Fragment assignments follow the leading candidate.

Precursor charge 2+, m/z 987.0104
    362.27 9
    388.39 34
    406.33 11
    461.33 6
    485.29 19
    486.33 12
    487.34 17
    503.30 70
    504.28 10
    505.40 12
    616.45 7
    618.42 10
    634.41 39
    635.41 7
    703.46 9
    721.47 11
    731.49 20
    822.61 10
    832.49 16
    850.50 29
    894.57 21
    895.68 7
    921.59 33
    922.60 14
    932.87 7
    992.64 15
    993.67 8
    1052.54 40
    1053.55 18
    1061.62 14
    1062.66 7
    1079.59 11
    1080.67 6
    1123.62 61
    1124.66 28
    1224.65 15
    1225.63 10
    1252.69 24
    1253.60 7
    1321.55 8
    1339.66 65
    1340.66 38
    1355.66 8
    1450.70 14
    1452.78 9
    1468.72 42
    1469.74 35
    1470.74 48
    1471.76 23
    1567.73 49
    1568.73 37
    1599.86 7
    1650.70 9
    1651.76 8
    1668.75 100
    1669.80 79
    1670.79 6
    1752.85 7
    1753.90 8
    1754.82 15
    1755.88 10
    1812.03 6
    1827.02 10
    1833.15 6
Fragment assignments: b1 at 406.33 | y4-H2O at 485.29 | b2-H2O at 487.34 | y4 at 503.30 | y4+i at 504.28 | b2 at 505.40 | b3-H2O at 616.45 | y5 at 618.42 | b3 at 634.41 | b3+i at 635.41 | b4-H2O at 703.46 | b4 at 721.47 | y6 at 731.49 | a5 at 822.61 | b5-H2O at 832.49 | b5 at 850.50 | y7 at 894.57 | y7+i at 895.68 | b6 at 921.59 | b6+i at 922.60 | b7 at 992.64 | b7+i at 993.67 | y9 at 1052.54 | y9+i at 1053.55 | b8-H2O at 1061.62 | b8-H2O+i at 1062.66 | b8 at 1079.59 | b8+i at 1080.67 | y10 at 1123.62 | y10+i at 1124.66 | b9-H2O at 1224.65 | b9-H2O+i at 1225.63 | y11 at 1252.69 | y11+i at 1253.60 | y12 at 1339.66 | y12+i at 1340.66 | b10 at 1355.66 | y13-H2O at 1450.70 | b11-H2O at 1452.78 | y13 at 1468.72 | y13+i at 1469.74 | b11 at 1470.74 | b11+i at 1471.76 | y14 at 1567.73 | y14+i at 1568.73
Sequence: [+304.2054]-TVESEAASYLDQISR - 99%
Modifications: an iTRAQ 8-plex tag on the N-terminus | Theoretical neutral mass: 1972.0056 Da | Precursor mass error: +0.3 ppm | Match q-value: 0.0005 | Measured neutral mass: 1972.006 Da | Order not fixed by the main ion series: Q12-R15

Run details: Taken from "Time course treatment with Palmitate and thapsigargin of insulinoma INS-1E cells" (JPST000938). The sample under study is from Rattus rattus. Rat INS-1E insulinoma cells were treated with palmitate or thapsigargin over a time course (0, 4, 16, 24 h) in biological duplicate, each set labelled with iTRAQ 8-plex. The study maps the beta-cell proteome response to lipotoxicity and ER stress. Recorded for this sample: material: INS-1E insulinoma cells; strain: INS-1E. The proteins had been digested by trypsin. Peptides were fragmented with CID and the spectra were recorded on LTQ Orbitrap Velos. Fragment tolerance: 0.5 m/z.